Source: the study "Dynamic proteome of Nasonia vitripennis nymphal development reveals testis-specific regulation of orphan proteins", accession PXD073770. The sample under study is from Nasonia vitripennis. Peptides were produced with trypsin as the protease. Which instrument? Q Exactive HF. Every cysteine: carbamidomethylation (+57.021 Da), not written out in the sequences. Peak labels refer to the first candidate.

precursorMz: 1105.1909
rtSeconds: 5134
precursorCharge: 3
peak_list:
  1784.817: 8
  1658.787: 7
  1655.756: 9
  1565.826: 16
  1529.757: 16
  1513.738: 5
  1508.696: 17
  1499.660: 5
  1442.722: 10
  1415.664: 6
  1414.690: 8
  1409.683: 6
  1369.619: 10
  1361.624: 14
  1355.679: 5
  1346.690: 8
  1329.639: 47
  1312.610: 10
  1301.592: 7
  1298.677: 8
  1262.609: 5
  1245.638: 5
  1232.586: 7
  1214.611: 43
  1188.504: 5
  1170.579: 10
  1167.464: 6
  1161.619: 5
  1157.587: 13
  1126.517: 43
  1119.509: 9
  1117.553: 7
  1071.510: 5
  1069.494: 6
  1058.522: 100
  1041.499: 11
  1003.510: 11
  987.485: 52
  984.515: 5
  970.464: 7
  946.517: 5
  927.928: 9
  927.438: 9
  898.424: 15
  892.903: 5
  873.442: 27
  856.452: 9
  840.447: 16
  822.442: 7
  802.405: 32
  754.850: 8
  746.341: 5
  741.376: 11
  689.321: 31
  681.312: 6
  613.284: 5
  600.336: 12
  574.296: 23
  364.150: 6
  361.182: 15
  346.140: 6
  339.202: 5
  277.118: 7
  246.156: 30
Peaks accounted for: 246.156 = y2 | 277.118 = internal-EF | 346.140 = internal-FES-H2O | 361.182 = y3 | 364.150 = internal-FES | 574.296 = y5 | 613.284 = b6 | 681.312 = b12²⁺ | 689.321 = y6 | 741.376 = b7 | 746.341 = b13-NH3²⁺ | 754.850 = b13²⁺ | 802.405 = y7 | 822.442 = b8-H2O | 840.447 = b8 | 873.442 = y8 | 892.903 = b15²⁺ | 970.464 = y9-NH3 | 987.485 = y9 | 1003.510 = b9 | 1041.499 = y19²⁺ | 1058.522 = y10 | 1117.553 = b10 | 1119.509 = b20-H2O²⁺ | 1157.587 = y11 | 1214.611 = y12 | 1232.586 = b11 | 1312.610 = y13-NH3 | 1329.639 = y13 | 1361.624 = b12 | 1415.664 = y25²⁺ | 1442.722 = y14 | 1508.696 = b13 | 1529.757 = y15 | 1655.756 = b14 | 1658.787 = y16 | 1784.817 = b15
Best candidate: VGPETEKVYNDEFFESLDGVANALDNVDAR
Chance of being right: 99%
Formula: C144H217N37O53; Mass error: +2.6 ppm; Explained intensity: 73%; Protein match: E1 ubiquitin-activating enzyme (A0A7M7T829); Position in protein: 548-577; Measured neutral mass: 3312.551 Da
Further peaks fit a co-eluting peptide: YIEHAATCGANILCLQEGWPMPFAFCTR, charge 3, m/z 1105.17; its peaks: 898.424 = y7 | 1126.517 = y9 | 1188.504 = b11 | 1301.592 = b12 | 1369.619 = y11